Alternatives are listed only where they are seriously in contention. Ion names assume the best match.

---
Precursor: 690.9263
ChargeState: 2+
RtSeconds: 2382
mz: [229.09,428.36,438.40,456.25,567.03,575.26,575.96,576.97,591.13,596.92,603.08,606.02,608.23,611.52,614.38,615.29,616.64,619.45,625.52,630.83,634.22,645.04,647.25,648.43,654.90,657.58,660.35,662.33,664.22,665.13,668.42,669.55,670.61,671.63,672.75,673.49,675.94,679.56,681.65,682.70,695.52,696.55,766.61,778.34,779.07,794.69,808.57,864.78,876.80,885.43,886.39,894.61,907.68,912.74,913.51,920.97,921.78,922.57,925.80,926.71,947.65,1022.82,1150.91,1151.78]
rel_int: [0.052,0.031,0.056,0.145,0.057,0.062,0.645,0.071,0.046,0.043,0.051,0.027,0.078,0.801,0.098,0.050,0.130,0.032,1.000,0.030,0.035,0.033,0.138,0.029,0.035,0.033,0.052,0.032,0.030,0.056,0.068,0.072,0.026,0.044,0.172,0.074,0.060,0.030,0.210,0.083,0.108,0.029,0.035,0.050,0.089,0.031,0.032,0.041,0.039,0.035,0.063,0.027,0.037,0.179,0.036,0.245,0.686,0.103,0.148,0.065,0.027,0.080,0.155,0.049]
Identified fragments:
y8	925.80
b10	1022.82
b11	1150.91
b11(2+)	575.96
b12(2+)	625.52
y8-H2O	907.68
b5-H2O	438.40
b9-H2O	876.80
b12-H2O(2+)	616.64
y8 M+1	926.71
b11 M+1	1151.78
Possible sequences: {"GATLLPDLIQKVL": "99%"}
Modifications: none
Elemental formula: C64H113N15O18
Error: -0.5 ppm
Bonds covered: 4 of 12
Source protein: Puromycin-sensitive aminopeptidase (NPEPPS, P55786)
Position in protein: 784-796
Neutral mass: 1379.838 Da

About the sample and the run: The specimen is from Homo sapiens. Protease for the digest: chymotrypsin. Data were collected on LTQ Orbitrap Velos. Fragment m/z values are accurate only to about 0.5.